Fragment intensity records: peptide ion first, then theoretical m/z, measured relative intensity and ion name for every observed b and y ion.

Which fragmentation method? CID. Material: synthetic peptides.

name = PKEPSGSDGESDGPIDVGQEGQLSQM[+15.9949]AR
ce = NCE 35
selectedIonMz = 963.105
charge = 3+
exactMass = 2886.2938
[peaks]
355.198: 6.2% "b3+"
393.191: 10.3% "y3+"
425.216: 1.0% "y7++"
452.250: 1.0% "b4+"
521.250: 12.4% "y4+"
539.282: 4.1% "b5+"
582.277: 1.0% "y10++"
593.747: 11.3% "b12++"
596.304: 3.1% "b6+"
608.282: 48.5% "y5+"
610.788: 11.3% "y11++"
622.257: 3.1% "b13++"
660.322: 10.3% "y12++"
670.784: 2.1% "b14++"
683.336: 8.2% "b7+"
717.836: 13.4% "y13++"
721.366: 41.2% "y6+"
727.326: 14.4% "b15++"
784.839: 100.0% "b16++"
798.363: 72.2% "b8+"
822.904: 18.6% "y15++"
834.373: 42.3% "b17++"
849.425: 16.5% "y7+"
851.415: 96.9% "y16++"
855.384: 4.1% "b9+"
862.884: 7.2% "b18++"
906.446: 76.3% "y8+"
908.928: 15.5% "y17++"
926.913: 26.8% "b19++"
952.444: 9.3% "y18++"
984.427: 12.4% "b10+"
991.435: 25.8% "b20++"
1019.945: 7.2% "b21++"
1035.489: 37.1% "y9+"
1045.476: 67.0% "y20++"
1071.459: 7.2% "b11+"
1083.975: 24.7% "b22++"
1102.990: 3.1% "y21++"
1140.517: 30.9% "b23++"
1146.506: 6.2% "y22++"
1163.547: 17.5% "y10+"
1175.017: 11.3% "y23++"
1184.033: 6.2% "b24++"
1186.486: 78.4% "b12+"
1220.569: 85.5% "y11+"
1243.507: 9.3% "b13+"
1248.062: 8.2% "b25++"
1267.059: 16.5% "y25++"
1319.637: 44.3% "y12+"
1321.580: 17.5% "b26++"
1331.580: 4.1% "y26++"
1357.098: 14.4% "b27++"
1434.664: 26.8% "y13+"
1453.644: 17.5% "b15+"
1568.671: 9.3% "b16+"
1667.740: 8.2% "b17+"
1701.823: 4.1% "y16+"
1724.761: 4.1% "b18+"
$$$$

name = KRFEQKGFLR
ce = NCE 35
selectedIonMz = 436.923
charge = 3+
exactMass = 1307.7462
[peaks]
175.119: 7.0% "y1+"
281.161: 2.0% "b4++"
285.203: 2.0% "b2+"
288.203: 7.0% "y2+"
310.698: 6.0% "y5++"
345.190: 2.0% "b5++"
374.727: 10.0% "y6++"
409.238: 54.0% "b6++"
492.293: 100.0% "y4+"
511.283: 2.0% "b8++"
512.782: 4.0% "y8++"
561.314: 32.0% "b4+"
567.825: 4.0% "b9++"
590.833: 5.0% "y9++"
620.388: 12.0% "y5+"
689.373: 16.0% "b5+"
$$$$

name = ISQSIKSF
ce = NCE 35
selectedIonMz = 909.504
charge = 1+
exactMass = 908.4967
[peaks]
329.182: 5.0% "b3+"
381.213: 31.0% "y3+"
416.214: 13.0% "b4+"
494.297: 12.0% "y4+"
529.298: 39.0% "b5+"
581.329: 11.0% "y5+"
657.393: 14.0% "b6+"
709.388: 8.0% "y6+"
744.425: 100.0% "b7+"
796.420: 8.0% "y7+"
$$$$

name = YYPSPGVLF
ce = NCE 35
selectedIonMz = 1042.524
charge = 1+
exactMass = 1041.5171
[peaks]
532.313: 70.0% "y5+"
619.345: 2.0% "y6+"
665.293: 3.0% "b6+"
716.398: 100.0% "y7+"
764.361: 28.0% "b7+"
877.445: 71.0% "b8+"
879.461: 3.0% "y8+"
$$$$

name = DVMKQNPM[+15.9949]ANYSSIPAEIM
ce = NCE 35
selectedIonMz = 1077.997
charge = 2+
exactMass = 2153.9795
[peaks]
560.275: 68.0% "y5+"
602.297: 2.0% "b5+"
673.359: 5.0% "y6+"
698.305: 2.0% "b12++"
716.340: 8.0% "b6+"
760.391: 2.0% "y7+"
798.363: 2.0% "b14++"
813.392: 1.0% "b7+"
846.890: 1.0% "b15++"
847.423: 4.0% "y8+"
882.408: 2.0% "b16++"
905.429: 4.0% "y16++"
946.930: 10.0% "b17++"
960.428: 4.0% "b8+"
970.949: 5.0% "y17++"
1003.471: 32.0% "b18++"
1010.486: 6.0% "y9+"
1020.484: 19.0% "y18++"
1031.465: 8.0% "b9+"
1124.529: 4.0% "y10+"
1145.508: 5.0% "b10+"
1195.566: 2.0% "y11+"
1308.571: 9.0% "b11+"
1395.603: 6.0% "b12+"
1439.655: 13.0% "y13+"
1482.635: 5.0% "b13+"
1553.697: 3.0% "y14+"
1595.719: 100.0% "b14+"
1681.756: 1.0% "y15+"
1763.809: 2.0% "b16+"
$$$$

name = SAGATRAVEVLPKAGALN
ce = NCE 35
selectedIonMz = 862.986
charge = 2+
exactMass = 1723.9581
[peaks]
445.241: 2.0% "y5+"
544.284: 2.0% "b6+"
573.336: 1.0% "y6+"
615.321: 1.0% "b7+"
669.399: 1.0% "y13++"
670.388: 24.0% "y7+"
676.388: 5.0% "b14++"
704.899: 3.0% "b15++"
714.389: 7.0% "b8+"
740.418: 3.0% "b16++"
783.472: 11.0% "y8+"
796.960: 4.0% "b17++"
819.470: 1.0% "y17++"
843.432: 11.0% "b9+"
882.541: 3.0% "y9+"
942.500: 30.0% "b10+"
1011.583: 3.0% "y10+"
1055.584: 100.0% "b11+"
1152.637: 1.0% "b12+"
1280.732: 7.0% "b13+"
1351.769: 1.0% "b14+"
$$$$

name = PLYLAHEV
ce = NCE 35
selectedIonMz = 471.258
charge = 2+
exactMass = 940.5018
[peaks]
211.144: 32.0% "b2+"
247.129: 2.0% "y2+"
348.197: 8.0% "b6++"
366.190: 3.0% "y6++"
374.207: 16.0% "b3+"
384.188: 8.0% "y3+"
412.719: 74.0% "b7++"
422.732: 1.0% "y7++"
455.225: 18.0% "y4+"
487.292: 4.0% "b4+"
558.329: 4.0% "b5+"
568.309: 19.0% "y5+"
695.388: 11.0% "b6+"
731.372: 100.0% "y6+"
824.430: 11.0% "b7+"
844.456: 10.0% "y7+"
$$$$

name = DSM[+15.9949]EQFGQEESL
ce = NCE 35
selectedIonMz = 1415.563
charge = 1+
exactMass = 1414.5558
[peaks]
479.144: 2.0% "b4+"
605.278: 2.0% "y5+"
607.203: 6.0% "b5+"
662.299: 6.0% "y6+"
754.271: 38.0% "b6+"
809.368: 40.0% "y7+"
811.293: 11.0% "b7+"
937.426: 16.0% "y8+"
939.351: 48.0% "b8+"
1066.469: 11.0% "y9+"
1068.394: 73.0% "b9+"
1197.436: 100.0% "b10+"
1213.504: 11.0% "y10+"
1284.469: 80.0% "b11+"
1300.536: 5.0% "y11+"
$$$$

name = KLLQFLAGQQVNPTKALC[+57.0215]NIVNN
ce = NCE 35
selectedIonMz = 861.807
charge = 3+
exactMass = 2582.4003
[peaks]
346.172: 4.0% "y3+"
459.256: 1.0% "y4+"
483.329: 1.0% "b4+"
500.303: 1.0% "b9++"
564.332: 4.0% "b10++"
573.299: 3.0% "y5+"
573.800: 2.0% "y10++"
613.866: 12.0% "b11++"
622.327: 3.0% "y11++"
630.397: 2.0% "b5+"
670.888: 16.0% "b12++"
679.348: 4.0% "y12++"
719.414: 1.0% "b13++"
728.882: 1.0% "y13++"
733.330: 9.0% "y6+"
743.481: 6.0% "b6+"
769.938: 5.0% "b14++"
792.912: 2.0% "y14++"
814.519: 8.0% "b7+"
833.986: 15.0% "b15++"
846.414: 5.0% "y7+"
869.504: 5.0% "b16++"
885.452: 2.0% "y16++"
917.451: 5.0% "y8+"
920.970: 1.0% "y17++"
926.046: 45.0% "b17++"
977.512: 2.0% "y18++"
999.599: 4.0% "b9+"
1006.062: 29.0% "b18++"
1045.546: 1.0% "y9+"
1051.047: 2.0% "y19++"
1063.083: 29.0% "b19++"
1115.076: 2.0% "y20++"
1119.625: 100.0% "b20++"
1127.657: 2.0% "b10+"
1169.159: 86.0% "b21++"
1171.618: 7.0% "y21++"
1226.181: 3.0% "b22++"
1226.726: 16.0% "b11+"
1228.160: 8.0% "y22++"
1243.646: 3.0% "y11+"
1340.769: 6.0% "b12+"
1357.689: 3.0% "y12+"
$$$$

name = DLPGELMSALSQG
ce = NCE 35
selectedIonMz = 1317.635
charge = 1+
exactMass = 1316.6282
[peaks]
562.283: 2.0% "y6+"
625.319: 5.0% "b6+"
693.324: 3.0% "y7+"
756.360: 6.0% "b7+"
806.408: 3.0% "y8+"
843.392: 7.0% "b8+"
914.429: 44.0% "b9+"
935.450: 2.0% "y9+"
1027.513: 100.0% "b10+"
1089.525: 77.0% "y11+"
1114.545: 52.0% "b11+"
1202.609: 2.0% "y12+"
1242.604: 59.0% "b12+"
$$$$

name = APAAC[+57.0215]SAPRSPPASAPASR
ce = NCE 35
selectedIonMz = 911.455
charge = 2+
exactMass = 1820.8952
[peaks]
311.171: 4.0% "b4+"
430.241: 21.0% "y4+"
441.716: 1.0% "b9++"
471.202: 5.0% "b5+"
501.278: 9.0% "y5+"
558.234: 4.0% "b6+"
582.285: 2.0% "b12++"
588.310: 10.0% "y6+"
597.323: 18.0% "y12++"
629.271: 9.0% "b7+"
632.841: 13.0% "y13++"
659.347: 5.0% "y7+"
661.320: 3.0% "b14++"
676.357: 16.0% "y14++"
696.838: 4.0% "b15++"
745.364: 2.0% "b16++"
756.400: 15.0% "y8+"
780.883: 3.0% "b17++"
791.891: 13.0% "y16++"
824.399: 2.0% "b18++"
827.410: 25.0% "y17++"
853.453: 100.0% "y9+"
875.936: 5.0% "y18++"
882.425: 29.0% "b9+"
940.485: 50.0% "y10+"
969.457: 42.0% "b10+"
1163.563: 2.0% "b12+"
1193.639: 6.0% "y12+"
1234.600: 12.0% "b13+"
1264.676: 1.0% "y13+"
1321.632: 15.0% "b14+"
1392.669: 48.0% "b15+"
1560.759: 4.0% "b17+"
1647.791: 16.0% "b18+"
$$$$

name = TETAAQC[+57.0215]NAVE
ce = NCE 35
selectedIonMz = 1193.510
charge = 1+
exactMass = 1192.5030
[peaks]
403.182: 3.0% "b4+"
474.219: 5.0% "b5+"
592.240: 8.0% "y5+"
602.278: 3.0% "b6+"
720.298: 12.0% "y6+"
762.309: 5.0% "b7+"
791.335: 12.0% "y7+"
862.372: 9.0% "y8+"
876.352: 6.0% "b8+"
947.389: 47.0% "b9+"
963.420: 12.0% "y9+"
1046.457: 100.0% "b10+"
$$$$

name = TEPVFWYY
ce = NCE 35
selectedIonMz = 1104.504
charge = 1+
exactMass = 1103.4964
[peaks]
345.145: 2.0% "y2+"
427.219: 3.0% "b4+"
531.224: 3.0% "y3+"
574.287: 10.0% "b5+"
678.292: 9.0% "y4+"
760.366: 56.0% "b6+"
777.361: 1.0% "y5+"
874.413: 100.0% "y6+"
923.430: 65.0% "b7+"
$$$$